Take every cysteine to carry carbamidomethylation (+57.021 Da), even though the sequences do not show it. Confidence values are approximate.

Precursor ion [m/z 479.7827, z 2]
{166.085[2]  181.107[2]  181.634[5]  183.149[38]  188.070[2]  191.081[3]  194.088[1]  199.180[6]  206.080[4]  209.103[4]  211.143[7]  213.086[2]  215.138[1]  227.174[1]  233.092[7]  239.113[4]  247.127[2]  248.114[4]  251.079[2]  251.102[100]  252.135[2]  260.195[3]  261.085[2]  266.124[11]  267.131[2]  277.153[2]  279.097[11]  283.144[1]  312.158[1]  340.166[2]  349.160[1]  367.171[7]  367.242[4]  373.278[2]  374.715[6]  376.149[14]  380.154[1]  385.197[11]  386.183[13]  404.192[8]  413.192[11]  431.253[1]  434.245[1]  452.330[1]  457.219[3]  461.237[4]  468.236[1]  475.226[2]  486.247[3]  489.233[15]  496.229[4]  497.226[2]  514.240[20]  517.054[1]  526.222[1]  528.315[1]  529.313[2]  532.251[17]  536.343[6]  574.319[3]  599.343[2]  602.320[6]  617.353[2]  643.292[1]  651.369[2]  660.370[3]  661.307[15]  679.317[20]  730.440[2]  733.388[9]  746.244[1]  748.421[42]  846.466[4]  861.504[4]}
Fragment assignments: 260.195: y_2; 373.278: y_3; 536.343: y_4; 651.369: y_5; 748.421: y_6; 374.715: y_6 2+; 861.504: y_7; 431.253: y_7 2+; 211.143: b_2; 183.149: a_2; 376.149: internal-PDY; 489.233: internal-LPDY; 602.320: internal-PDYLI
Call: PLPDYLIK - firm
Modified residues: none
Calculated monoisotopic mass: 957.5535 Da
Cleavages seen: 6 of 7
Measured neutral mass: 957.551 Da
Order taken from the database: I7-K8

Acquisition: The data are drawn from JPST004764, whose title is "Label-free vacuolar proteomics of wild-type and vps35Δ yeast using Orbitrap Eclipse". Sample origin: Saccharomyces cerevisiae. Conditions of this sample: strain: BY4741; material: isolated vacuoles; genotype: vps35 deletion; time: stationary phase. The sample was digested using trypsin. Spectra were acquired by HCD fragmentation; the instrument was Orbitrap Eclipse.